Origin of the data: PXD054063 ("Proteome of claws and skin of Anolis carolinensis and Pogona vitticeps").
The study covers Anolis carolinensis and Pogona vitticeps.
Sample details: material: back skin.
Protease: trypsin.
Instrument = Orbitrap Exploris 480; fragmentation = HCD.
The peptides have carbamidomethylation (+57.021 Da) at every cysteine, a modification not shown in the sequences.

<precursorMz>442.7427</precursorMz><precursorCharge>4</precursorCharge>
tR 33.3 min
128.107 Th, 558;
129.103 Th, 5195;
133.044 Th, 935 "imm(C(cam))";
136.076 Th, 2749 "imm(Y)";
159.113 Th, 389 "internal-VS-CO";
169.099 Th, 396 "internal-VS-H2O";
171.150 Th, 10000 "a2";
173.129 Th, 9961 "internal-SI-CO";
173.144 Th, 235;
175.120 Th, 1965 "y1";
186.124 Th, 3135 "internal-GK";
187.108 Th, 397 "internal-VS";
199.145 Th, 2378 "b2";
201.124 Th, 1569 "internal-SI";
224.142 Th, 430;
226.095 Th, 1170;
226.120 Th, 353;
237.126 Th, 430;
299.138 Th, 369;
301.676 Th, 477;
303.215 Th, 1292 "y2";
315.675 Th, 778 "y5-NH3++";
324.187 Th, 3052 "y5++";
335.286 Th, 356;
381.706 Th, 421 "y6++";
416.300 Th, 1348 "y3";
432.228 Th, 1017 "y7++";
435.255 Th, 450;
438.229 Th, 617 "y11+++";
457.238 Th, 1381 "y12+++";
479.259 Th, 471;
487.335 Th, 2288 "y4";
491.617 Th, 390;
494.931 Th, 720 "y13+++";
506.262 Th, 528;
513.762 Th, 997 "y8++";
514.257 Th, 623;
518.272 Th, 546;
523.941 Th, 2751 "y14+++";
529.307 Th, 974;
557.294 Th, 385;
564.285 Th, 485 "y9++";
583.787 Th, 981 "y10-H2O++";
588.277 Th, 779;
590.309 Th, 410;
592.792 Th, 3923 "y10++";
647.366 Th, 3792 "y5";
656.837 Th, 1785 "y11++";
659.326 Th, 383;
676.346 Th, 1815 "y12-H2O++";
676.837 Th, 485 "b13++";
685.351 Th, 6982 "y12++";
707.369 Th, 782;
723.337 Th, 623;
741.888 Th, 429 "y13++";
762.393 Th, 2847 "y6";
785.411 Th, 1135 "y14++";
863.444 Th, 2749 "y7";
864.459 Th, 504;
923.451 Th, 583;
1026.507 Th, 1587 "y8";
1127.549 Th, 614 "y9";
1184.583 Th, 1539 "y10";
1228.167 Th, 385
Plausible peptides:
- VVSIGKGTYTDCAIKR: 99%
Calculated monoisotopic mass: 1766.9349 Da | Precursor error: +3.8 ppm | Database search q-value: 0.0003 | Precursor neutral mass: 1766.942 Da | Order not fixed by the main ion series: none